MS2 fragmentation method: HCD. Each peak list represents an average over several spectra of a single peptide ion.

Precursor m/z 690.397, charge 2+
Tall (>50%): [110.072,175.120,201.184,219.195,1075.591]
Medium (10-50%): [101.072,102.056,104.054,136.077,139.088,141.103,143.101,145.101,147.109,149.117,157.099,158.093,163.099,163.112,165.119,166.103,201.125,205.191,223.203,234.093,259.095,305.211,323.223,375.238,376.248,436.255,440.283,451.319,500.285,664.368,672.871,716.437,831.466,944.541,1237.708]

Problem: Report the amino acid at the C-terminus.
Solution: The residue is arginine (R).

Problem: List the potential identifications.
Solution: [iTRAQ8plex]-MLDIVELSR, 99%

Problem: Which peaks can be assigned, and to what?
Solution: 102.06 -> E immonium, 104.05 -> M immonium, 158.09 -> y1-NH3, 175.12 -> y1, 305.21 -> whole tag, 375.24 -> y3, 436.26 -> b1, 664.37 -> b3, 716.44 -> y6, 831.47 -> y7, 944.54 -> y8

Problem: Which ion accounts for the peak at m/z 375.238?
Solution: m/z 375.238 is due to y3, that is, the last 3 residues (LSR), charge 1+.